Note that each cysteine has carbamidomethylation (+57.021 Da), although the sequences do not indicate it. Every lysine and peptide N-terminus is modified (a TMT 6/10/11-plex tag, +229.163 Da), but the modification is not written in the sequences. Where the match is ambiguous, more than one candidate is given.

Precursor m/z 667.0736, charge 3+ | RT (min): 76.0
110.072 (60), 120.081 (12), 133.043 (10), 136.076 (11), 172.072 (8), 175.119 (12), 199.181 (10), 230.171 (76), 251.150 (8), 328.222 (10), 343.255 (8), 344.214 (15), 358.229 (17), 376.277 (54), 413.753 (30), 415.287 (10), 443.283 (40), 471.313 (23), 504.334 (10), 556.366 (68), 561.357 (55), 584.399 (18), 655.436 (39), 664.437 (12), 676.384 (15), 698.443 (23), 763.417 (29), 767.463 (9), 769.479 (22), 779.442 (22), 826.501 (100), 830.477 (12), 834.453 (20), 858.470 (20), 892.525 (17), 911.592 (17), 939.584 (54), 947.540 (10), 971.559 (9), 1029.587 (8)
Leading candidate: NVIVNGLILASDGQK, probability 99%
Calculated monoisotopic mass: 1998.1879 Da; Precursor error: +5.5 ppm; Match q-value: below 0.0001; Protein match: Isoleucine--tRNA ligase, cytoplasmic (Iars1, Q8BU30); Residues: 586-600; Protein's organism: Mus musculus; Order not fixed by the main ion series: none
Peak annotations: [(376.277, "y1"), (504.334, "y2"), (561.357, "y3"), (676.384, "y4"), (763.417, "y5"), (834.453, "y6"), (947.540, "y7"), (344.214, "b1"), (443.283, "b2"), (556.366, "b3"), (655.436, "b4"), (769.479, "b5"), (826.501, "b6"), (939.584, "b7"), (415.287, "a2"), (911.592, "a7"), (172.072, "int. NG"), (230.171, "cleaved tag")]
Likely also present: QLLNCLHIITLYNR [z=3] - y1 175.119, b2 471.313, b3 584.399, b4 698.443, y6 779.442, b5 858.470, y7 892.525, b6 971.559, y8 1029.587

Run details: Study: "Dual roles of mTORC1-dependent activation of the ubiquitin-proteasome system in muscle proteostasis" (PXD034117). The biological source of the sample is Mus musculus. Recorded for this sample: material: skeletal muscle. Enzyme: trypsin. MS/MS acquired on Q Exactive HF.